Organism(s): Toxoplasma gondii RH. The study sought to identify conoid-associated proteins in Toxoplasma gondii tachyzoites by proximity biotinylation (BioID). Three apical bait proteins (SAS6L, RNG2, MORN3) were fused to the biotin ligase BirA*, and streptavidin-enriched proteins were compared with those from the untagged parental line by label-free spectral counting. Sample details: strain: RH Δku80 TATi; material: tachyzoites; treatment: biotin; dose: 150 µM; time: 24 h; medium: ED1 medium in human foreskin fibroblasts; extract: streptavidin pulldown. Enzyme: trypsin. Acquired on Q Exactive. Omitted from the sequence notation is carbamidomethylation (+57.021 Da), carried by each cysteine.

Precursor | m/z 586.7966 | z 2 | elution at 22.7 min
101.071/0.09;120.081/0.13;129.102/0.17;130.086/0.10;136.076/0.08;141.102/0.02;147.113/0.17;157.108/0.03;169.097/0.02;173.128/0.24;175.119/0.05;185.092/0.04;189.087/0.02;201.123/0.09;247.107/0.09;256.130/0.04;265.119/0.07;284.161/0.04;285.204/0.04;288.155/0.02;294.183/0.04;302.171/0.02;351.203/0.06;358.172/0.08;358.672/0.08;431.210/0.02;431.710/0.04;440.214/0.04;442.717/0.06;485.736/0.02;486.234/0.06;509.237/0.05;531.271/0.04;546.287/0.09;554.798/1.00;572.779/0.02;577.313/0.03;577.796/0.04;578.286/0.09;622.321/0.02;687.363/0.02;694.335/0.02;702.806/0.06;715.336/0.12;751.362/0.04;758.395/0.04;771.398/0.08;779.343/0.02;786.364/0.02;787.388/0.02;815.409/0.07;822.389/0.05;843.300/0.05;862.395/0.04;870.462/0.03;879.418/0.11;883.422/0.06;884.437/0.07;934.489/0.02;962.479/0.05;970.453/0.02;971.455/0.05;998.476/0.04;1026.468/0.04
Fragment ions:
147.113	y1 +K
294.183	y2 +F
351.203	y3 +G
531.271	b5
694.335	b6 +Y
822.389	b7 +Q
879.418	b8 +G
440.214	b8++
1026.468	b9 +F
129.102	y1-H2O
130.086	y1-NH3
758.395	b7-CH4SO
862.395	b8-NH3
431.210	b8-H2O++
962.479	b9-CH4SO
285.204	a3
554.798	precursor-CH4SO++
577.796	precursor-H2O++
578.286	precursor-NH3++
101.071	imm(Q)
120.081	imm(F)
136.076	imm(Y)
Putative peptide: RGVM[Oxidation]AYQGFK
Est. probability: 99%
Alternative assignments: none close
Modified residues: oxidation on M4; Elemental formula: C52H81N15O14S; Calculated monoisotopic mass: 1171.5808 Da; Precursor error: -1.8 ppm; Matched intensity: 54%; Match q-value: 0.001; Protein match: Alveolin domain containing intermediate filament IMC3 (BN1205_038290, A0A0F7V9N9); Residues: 443-452